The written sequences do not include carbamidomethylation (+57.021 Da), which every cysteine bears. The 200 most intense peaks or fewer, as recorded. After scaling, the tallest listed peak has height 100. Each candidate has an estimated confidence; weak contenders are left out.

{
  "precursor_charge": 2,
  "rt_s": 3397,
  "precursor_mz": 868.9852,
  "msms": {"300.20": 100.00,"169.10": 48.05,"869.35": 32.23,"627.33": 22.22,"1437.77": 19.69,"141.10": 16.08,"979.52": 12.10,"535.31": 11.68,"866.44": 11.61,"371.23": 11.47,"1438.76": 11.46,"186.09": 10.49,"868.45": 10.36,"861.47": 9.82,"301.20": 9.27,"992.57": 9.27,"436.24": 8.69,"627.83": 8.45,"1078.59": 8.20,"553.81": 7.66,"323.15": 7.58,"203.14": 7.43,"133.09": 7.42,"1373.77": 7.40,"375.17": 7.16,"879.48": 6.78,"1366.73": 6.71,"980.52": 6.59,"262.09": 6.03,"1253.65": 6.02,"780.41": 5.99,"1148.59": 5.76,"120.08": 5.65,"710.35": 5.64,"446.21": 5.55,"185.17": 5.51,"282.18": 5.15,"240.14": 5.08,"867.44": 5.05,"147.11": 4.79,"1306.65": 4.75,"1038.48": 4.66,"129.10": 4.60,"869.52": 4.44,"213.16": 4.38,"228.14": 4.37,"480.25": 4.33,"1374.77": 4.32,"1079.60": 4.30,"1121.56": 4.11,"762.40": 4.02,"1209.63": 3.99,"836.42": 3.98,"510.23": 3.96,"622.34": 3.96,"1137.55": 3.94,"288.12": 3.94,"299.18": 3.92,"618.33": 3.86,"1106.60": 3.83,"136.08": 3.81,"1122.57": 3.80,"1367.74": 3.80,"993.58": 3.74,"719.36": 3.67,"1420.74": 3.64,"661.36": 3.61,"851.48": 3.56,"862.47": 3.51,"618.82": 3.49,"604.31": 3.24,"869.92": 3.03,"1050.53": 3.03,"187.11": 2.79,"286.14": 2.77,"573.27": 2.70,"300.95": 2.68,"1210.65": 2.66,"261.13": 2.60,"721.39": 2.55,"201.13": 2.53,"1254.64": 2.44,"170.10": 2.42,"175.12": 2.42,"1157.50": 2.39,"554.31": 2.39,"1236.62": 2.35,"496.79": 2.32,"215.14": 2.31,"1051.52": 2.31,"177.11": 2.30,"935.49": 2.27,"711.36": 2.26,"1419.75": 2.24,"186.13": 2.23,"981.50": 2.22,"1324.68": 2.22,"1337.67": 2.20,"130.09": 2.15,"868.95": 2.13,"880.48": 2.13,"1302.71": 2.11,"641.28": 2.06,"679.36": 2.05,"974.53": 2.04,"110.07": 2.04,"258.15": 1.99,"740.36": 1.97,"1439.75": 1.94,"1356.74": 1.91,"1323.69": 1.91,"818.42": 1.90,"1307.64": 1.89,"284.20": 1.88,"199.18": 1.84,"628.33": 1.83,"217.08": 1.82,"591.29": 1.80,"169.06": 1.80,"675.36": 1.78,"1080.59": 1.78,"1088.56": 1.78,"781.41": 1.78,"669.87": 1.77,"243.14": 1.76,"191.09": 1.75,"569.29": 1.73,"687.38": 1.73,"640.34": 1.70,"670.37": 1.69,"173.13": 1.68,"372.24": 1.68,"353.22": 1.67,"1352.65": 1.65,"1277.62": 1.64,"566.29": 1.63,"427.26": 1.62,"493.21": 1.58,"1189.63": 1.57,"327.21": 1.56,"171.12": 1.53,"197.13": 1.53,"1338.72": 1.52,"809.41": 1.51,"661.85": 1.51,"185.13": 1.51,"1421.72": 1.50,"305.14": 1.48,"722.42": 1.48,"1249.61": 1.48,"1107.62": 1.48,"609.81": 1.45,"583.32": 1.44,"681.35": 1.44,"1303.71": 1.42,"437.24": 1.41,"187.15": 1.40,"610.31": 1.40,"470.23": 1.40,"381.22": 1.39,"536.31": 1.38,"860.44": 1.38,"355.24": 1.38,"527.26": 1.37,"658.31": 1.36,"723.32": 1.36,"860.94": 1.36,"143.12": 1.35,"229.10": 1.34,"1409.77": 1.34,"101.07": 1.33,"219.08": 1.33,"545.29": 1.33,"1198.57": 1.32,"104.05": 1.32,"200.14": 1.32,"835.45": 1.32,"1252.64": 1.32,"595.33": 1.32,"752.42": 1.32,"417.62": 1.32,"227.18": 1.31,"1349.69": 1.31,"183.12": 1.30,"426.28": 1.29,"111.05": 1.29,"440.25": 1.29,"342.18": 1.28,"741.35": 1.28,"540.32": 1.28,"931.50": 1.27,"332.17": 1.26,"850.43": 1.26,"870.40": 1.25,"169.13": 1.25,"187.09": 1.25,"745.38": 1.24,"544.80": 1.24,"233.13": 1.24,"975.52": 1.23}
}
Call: ANHIVSGTVINM(ox)LAPAL
Conf.: 99%
Other possibilities: none
Mods: oxidation on M12
Formula: C76H129N21O23S
Precursor error: +15.4 ppm
Explained intensity: 57%
Cleavages seen: 14 of 16
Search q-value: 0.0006
Measured neutral mass: 1735.956 Da
Specificity: one end was not made by the enzyme
Stretches of unproven order: A1-N2, A16-L17
What each peak is:
203.14 y2+
300.20 y3+
371.23 y4+
186.09 b2+
323.15 b3+
436.24 b4+
535.31 b5+
622.34 b6+
679.36 b7+
780.41 b8+
879.48 b9+
440.25 b9++
992.57 b10+
496.79 b10++
553.81 b11++
1253.65 b12+
627.33 b12++
1366.73 b13+
1437.77 b14+
185.13 y2-H2O+
282.18 y3-H2O+
353.22 y4-H2O+
169.06 b2-NH3+
305.14 b3-H2O+
762.40 b8-H2O+
861.47 b9-H2O+
544.80 b11-H2O++
1236.62 b12-NH3+
618.33 b12-H2O++
618.82 b12-NH3++
675.36 b13-NH3++
1373.77 b14-CH4SO+
1420.74 b14-NH3+
752.42 a8+
1409.77 a14+
141.10 internal AP-CO
169.10 internal AP
173.13 internal TV-CO
183.12 internal TV-H2O
185.17 internal IV-CO
187.11 internal VS
200.14 internal IN-CO
201.13 internal TV
213.16 internal IV
228.14 internal IN
233.13 internal M(ox)L-CO
240.14 internal APA
258.15 internal GTV
261.13 internal M(ox)L
262.09 internal NM(ox)
327.21 internal VIN
332.17 internal M(ox)LA
375.17 internal INM(ox)
446.21 internal NM(ox)LA
104.05 M immonium
110.07 H immonium
170.10 internal AP isotope
187.09 b2+ isotope
301.20 y3+ isotope
372.24 y4+ isotope
437.24 b4+ isotope
536.31 b5+ isotope
554.31 b11++ isotope
627.83 b12++ isotope
628.33 b12++ 2nd isotope
862.47 b9-H2O+ isotope
880.48 b9+ isotope
993.58 b10+ isotope
1254.64 b12+ isotope
1367.74 b13+ isotope
1374.77 b14-CH4SO+ isotope
1438.76 b14+ isotope

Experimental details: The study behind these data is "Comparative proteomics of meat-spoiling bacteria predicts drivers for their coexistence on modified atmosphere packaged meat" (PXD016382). Experimental condition: material: bacterial cells; medium: meat simulation medium; time: exponential growth phase. The protein sample was treated with trypsin for digestion. Data were collected with HCD fragmentation on Q Exactive HF-X.